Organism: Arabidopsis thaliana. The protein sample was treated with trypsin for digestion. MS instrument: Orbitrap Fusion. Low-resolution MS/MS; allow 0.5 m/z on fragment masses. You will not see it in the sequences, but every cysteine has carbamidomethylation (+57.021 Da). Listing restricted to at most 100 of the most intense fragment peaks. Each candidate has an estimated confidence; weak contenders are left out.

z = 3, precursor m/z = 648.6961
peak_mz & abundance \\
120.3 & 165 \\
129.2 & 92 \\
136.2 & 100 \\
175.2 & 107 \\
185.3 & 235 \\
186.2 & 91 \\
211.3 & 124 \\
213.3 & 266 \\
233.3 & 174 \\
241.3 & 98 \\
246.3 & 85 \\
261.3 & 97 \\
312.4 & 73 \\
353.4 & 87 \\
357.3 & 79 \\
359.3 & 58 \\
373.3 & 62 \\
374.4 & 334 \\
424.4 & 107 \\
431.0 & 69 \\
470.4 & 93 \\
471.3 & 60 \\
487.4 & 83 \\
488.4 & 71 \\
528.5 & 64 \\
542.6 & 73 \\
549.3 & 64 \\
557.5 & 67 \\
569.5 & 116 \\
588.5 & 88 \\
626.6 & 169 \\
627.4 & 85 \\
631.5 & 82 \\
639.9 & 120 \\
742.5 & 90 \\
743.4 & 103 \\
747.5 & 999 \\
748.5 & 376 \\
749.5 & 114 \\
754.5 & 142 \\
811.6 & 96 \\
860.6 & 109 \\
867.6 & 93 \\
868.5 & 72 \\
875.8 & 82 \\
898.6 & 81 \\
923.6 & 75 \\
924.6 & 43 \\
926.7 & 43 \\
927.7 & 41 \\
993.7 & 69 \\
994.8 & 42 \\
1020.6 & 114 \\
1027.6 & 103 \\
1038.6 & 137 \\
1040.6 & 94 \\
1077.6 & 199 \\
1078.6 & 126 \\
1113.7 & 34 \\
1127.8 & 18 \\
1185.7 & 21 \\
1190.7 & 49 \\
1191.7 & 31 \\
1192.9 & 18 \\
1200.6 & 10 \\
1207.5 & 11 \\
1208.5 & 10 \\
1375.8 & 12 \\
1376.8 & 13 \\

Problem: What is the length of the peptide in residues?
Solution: Its length is 18 residues.

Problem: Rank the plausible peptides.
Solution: VIVTGVGQIGCIPYQLAR [near certain, 99%]

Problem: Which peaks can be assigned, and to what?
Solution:
| m/z | ion |
|---|---|
| 136.2 | imm(Y) |
| 175.2 | y(1) |
| 185.3 | a(2) |
| 213.3 | b(2) |
| 246.3 | y(2) |
| 312.4 | b(3) |
| 359.3 | y(3) |
| 374.4 | y(6)(2+) |
| 431.0 | y(7)(2+) |
| 470.4 | b(5) |
| 487.4 | y(4) |
| 569.5 | b(6) |
| 626.6 | b(7) |
| 627.4 | b(7) 13C |
| 747.5 | y(6) |
| 748.5 | y(6) 13C |
| 754.5 | b(8) |
| 860.6 | y(7) |
| 867.6 | b(9) |
| 924.6 | b(10) |
| 1020.6 | y(8) |
| 1077.6 | y(9) |
| 1078.6 | y(9) 13C |
| 1190.7 | y(10) |
| 1191.7 | y(10) 13C |
| 1375.8 | y(12) |

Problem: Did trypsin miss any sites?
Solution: Zero missed sites.